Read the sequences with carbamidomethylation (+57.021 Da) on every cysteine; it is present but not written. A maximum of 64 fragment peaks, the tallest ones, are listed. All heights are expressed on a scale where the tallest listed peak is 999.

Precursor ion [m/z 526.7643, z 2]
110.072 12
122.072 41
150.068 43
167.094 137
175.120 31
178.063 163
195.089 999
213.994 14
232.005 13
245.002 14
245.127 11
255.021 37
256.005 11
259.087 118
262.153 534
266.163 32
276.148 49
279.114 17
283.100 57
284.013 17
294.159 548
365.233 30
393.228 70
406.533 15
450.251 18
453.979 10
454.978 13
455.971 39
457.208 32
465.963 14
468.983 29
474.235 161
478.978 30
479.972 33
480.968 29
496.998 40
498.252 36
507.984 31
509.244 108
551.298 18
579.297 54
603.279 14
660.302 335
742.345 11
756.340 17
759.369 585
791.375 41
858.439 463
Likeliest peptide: GHVVGEPDSR
Estimated confidence: 99%
Also possible: -
Modifications: none
Chemical formula: C43H69N15O16
Precursor error: +8.9 ppm
Explained intensity: 82%
Bonds covered: 8 of 9
From protein: Disintegrin and metalloproteinase domain-containing protein 17 (ADAM17, P78536)
Organism: Homo sapiens
Identified fragments: 195.089 [b2+]; 759.369 [y7+]; 294.159 [b3+]; 262.153 [y2+]; 858.439 [y8+]; 660.302 [y6+]; 474.235 [y4+]; 167.094 [a2+]; 393.228 [b4+]; 579.297 [b6+]; 276.148 [b3-H2O+]; 791.375 [b8+]; 498.252 [y9++]; 266.163 [a3+]; 457.208 [y4-NH3+]; 175.120 [y1+]; 365.233 [a4+]; 450.251 [b5+]; 551.298 [a6+]; 603.279 [y5+]; 110.072 [imm H]; 742.345 [y7-NH3+]; 245.127 [y2-NH3+]

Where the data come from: In terms of species, the sample is from Homo sapiens. Note that fragmentation was by HCD.